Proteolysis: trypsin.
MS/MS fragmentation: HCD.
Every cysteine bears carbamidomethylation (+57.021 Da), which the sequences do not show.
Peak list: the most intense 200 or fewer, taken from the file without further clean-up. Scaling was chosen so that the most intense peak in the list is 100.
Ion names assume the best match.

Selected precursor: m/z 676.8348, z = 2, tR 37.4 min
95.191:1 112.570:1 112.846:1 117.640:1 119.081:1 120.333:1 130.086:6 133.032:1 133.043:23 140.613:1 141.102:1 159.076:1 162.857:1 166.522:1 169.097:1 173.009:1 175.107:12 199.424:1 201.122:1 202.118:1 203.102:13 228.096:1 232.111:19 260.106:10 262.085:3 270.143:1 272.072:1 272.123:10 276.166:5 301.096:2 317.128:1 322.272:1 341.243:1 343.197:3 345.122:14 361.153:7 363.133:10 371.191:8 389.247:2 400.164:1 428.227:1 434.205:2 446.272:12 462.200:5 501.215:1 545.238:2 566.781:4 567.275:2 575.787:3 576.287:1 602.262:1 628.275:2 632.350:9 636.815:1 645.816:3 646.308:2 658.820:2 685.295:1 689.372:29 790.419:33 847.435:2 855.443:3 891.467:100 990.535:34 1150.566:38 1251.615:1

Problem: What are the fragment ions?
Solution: 891.467 (y8) | 1150.566 (y10) | 990.535 (y9) | 790.419 (y7) | 689.372 (y6) | 133.043 (immonium C(cam)) | 232.111 (internal CV-28) | 345.122 (b3-18) | 203.102 (b2) | 446.272 (y4) | 175.107 (a2) | 363.133 (b3) | 260.106 (internal CV) | 632.350 (y5) | 361.153 (internal TCV) | 462.200 (b4) | 276.166 (y2) | 566.781 (y10-18^2) | 262.085 (internal TC) | 575.787 (y10^2) | 434.205 (a4) | 545.238 (b5-18) | 389.247 (y3) | 576.287 (y10^2 M+1) | 1251.615 (y11) | 201.122 (internal VT) | 159.076 (internal TG)

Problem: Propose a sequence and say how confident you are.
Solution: TTCVTTGWGLTR - confident, 99%

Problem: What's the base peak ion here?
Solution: The ion at m/z 891.467 is y8, corresponding to the last 8 residues (TTGWGLTR), charge 1+.